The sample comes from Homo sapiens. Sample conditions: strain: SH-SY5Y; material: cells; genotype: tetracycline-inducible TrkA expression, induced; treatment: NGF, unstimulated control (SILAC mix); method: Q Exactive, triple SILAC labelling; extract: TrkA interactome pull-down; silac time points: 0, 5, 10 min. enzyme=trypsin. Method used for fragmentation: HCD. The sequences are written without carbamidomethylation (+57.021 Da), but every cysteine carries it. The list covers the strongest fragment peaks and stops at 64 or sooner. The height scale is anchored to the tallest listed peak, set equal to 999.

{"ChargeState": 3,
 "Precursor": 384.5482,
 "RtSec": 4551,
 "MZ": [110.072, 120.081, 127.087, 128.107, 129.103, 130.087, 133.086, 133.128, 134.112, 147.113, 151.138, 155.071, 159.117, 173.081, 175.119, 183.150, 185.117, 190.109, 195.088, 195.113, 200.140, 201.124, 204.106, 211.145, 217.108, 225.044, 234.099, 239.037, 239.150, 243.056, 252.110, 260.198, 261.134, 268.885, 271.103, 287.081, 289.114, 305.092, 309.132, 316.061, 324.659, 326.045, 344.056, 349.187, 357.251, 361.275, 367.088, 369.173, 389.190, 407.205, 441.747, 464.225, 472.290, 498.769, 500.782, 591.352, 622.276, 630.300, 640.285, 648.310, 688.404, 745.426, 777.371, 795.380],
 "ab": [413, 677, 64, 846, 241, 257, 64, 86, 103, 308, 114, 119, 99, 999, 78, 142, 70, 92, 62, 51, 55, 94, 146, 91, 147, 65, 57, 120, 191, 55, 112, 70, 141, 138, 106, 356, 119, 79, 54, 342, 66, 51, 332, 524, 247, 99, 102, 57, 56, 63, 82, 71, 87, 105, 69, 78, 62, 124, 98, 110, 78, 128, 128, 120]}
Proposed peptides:
1. (+42.01)-LGGHGPSFPLK (near certain, 99%)
Elemental formula: C54H82N14O14
Calculated monoisotopic mass: 1150.6135 Da
Explained intensity: 48%
Protein: X-ray repair cross-complementing protein 5 (XRCC5, P13010)
Position in protein: 185-195
Taxon: Homo sapiens
Annotation: a1 at 128.107, F immonium at 120.081, H immonium at 110.072, y1 at 147.113, y1-NH3 at 130.087, y3 at 357.251, y1-H2O at 129.103, b4++ at 204.106, int(PL-CO) at 183.150, y7 at 745.426, b8-H2O at 777.371, b7-H2O at 630.300, b8 at 795.380, int(GGH) at 252.110, b7 at 648.310, y10++ at 498.769, int(PL) at 211.145, y8++ at 441.747, y5 at 591.352, y6 at 688.404, b5 at 464.225, y2 at 260.198, b7++ at 324.659, b4 at 407.205, int(GH) at 195.088, b4-H2O at 389.190, int(GGHG) at 309.132, b2-H2O at 195.113